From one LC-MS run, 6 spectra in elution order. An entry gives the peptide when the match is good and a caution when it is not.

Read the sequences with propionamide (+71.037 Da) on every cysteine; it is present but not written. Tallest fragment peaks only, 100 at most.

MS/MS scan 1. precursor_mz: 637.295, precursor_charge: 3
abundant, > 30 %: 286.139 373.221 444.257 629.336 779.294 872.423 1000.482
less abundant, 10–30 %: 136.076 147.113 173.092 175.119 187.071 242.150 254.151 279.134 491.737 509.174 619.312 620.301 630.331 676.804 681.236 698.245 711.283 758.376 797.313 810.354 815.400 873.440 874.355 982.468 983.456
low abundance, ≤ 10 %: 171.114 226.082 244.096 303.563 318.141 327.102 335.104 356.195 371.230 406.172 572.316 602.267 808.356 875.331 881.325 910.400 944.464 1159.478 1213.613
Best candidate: EAYM(diox)GNVLQGGEGQAPTR
Match confidence: probable, 85%
Alternative assignments: none of these [unlikely, 15%]
Peak labels:
ion	m/z
y1	175.119
y3	373.221
y4	444.257
y5	572.316
y6	629.336
y7	758.376
y8	815.400
y9	872.423
y10	1000.482
b6	698.245
b7	797.313
b8	910.400
y3-NH3	356.195
y10-H2O	982.468
y10-NH3	983.456
y10-H2O++	491.737
b4-H2O	509.174
a2	173.092
internal-GE	187.071
internal-LQ	242.150
internal-YM(diox)	327.102
internal-M(diox)GN	335.104
imm. Y	136.076

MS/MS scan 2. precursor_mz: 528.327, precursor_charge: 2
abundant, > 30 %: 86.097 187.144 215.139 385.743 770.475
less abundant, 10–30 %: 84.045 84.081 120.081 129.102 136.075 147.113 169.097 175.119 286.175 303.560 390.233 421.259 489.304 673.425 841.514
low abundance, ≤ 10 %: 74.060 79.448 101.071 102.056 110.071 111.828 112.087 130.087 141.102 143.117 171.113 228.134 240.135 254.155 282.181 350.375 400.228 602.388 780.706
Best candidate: TIAPALVSK(fo)K
Match confidence: possible, 55%
Alternative assignments: TIAPALVS(fo)KK [unlikely, 35%]
These differ only in where the modification sits.
Peak labels, taking the likeliest candidate:
ion	m/z
y1	147.113
y3	390.233
y4	489.304
y5	602.388
y6	673.425
y7	770.475
y7++	385.743
y8	841.514
y8++	421.259
b2	215.139
b3	286.175
y1-H2O	129.102
y1-NH3	130.087
a1	74.060
a2	187.144
internal-AP-CO	141.102
internal-AP	169.097
internal-APA	240.135
internal-IAP	282.181
imm. K-NH3	84.081
imm. L/I	86.097

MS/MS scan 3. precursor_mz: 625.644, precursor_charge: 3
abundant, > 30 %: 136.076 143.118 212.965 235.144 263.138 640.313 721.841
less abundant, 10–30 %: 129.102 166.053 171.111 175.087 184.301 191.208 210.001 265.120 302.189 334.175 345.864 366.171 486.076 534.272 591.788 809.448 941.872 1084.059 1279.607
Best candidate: AVYVYPDEEYKETLR
Match confidence: confident, 99%
Alternative assignments: none
Peak labels:
ion	m/z
y6	809.448
y8++	534.272
y9++	591.788
y10	1279.607
y10++	640.313
y11++	721.841
b2	171.111
b3	334.175
a2	143.118
internal-VY-CO	235.144
internal-VY	263.138
imm. Y	136.076

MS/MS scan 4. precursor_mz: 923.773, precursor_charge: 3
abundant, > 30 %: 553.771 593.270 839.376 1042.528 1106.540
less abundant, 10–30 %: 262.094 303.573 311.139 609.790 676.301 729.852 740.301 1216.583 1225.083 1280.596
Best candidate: TITSQWKEEDASLSSPAVVM(ox)PTM(diox)GR
Match confidence: unlikely, 35%
Alternative assignments: none of these [likely, 65%]
Peak labels:
ion	m/z
y5	593.270
y6	740.301
y7	839.376
y10	1106.540
y10++	553.771
y12	1280.596
b10++	609.790
y10-CH4SO	1042.528

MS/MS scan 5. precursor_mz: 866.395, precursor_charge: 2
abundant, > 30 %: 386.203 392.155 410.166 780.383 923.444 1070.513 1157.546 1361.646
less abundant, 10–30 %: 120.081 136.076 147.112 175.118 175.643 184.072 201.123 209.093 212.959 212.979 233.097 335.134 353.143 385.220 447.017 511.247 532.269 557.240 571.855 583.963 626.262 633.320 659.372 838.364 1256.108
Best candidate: EPGSGFSFE(me)FTEQQK
Match confidence: probable, 90%
Alternative assignments: none
Peak labels:
ion	m/z
y1	147.112
y4	532.269
y5	633.320
y6	780.383
y7	923.444
y8	1070.513
y9	1157.546
y11	1361.646
y3-H2O	385.220
y3-NH3	386.203
b2-H2O	209.093
b4-H2O	353.143
b5-H2O	410.166
b6-H2O	557.240
imm. F	120.081

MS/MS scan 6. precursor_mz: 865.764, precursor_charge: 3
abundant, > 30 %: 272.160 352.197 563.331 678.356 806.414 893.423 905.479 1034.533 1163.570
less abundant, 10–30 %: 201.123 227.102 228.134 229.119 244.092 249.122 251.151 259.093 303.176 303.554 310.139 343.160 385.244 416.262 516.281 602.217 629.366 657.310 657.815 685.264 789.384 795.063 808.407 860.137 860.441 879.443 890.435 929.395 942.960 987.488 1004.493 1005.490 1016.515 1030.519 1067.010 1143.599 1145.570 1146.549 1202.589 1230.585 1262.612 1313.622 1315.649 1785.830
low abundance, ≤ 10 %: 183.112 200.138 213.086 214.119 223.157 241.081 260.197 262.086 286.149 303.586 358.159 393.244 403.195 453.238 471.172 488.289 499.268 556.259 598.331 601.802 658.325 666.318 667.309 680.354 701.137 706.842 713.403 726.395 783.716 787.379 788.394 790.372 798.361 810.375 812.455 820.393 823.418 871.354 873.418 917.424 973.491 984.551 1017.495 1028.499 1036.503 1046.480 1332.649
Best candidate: TGILMLNM(ox)GGPETVEEVQDFLQR as its M+2 isotope
Match confidence: confident, 99%
Alternative assignments: none
Peak labels:
ion	m/z
y2	303.176
y3	416.262
y4	563.331
y5	678.356
y6	806.414
y7	905.479
y7++	453.238
y8	1034.533
y9	1163.570
y10	1262.612
b3	272.160
b4	385.244
b5	516.281
b6	629.366
b8	890.435
b10	1004.493
b12	1230.585
y2-NH3	286.149
y6-H2O	788.394
y6-NH3	789.384
y8-H2O	1016.515
y8-NH3	1017.495
y9-H2O	1145.570
y9-NH3	1146.549
y16-NH3++	917.424
b7-NH3	726.395
b8-NH3	873.418
b13-H2O	1313.622
a5	488.289
a12	1202.589
internal-TV-H2O	183.112
internal-LN-CO	200.138
internal-TV	201.123
internal-PE	227.102
internal-LN	228.134
internal-VE	229.119
internal-EE-H2O	241.081
internal-QD	244.092
internal-EE	259.093
internal-NM(ox)	262.086
internal-VQD	343.160
internal-VEE	358.159
internal-PETVE	556.259
b10 isotope	1005.490

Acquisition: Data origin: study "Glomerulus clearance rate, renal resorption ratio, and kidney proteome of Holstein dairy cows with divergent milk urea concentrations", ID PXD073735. Species of origin: Bos taurus. Conditions of this sample: strain: German Holstein; material: kidney cortex and medulla; medium: total mixed ration, 15% crude protein. The peptides come from proteins digested with trypsin. The peptides were measured on Q Exactive HF.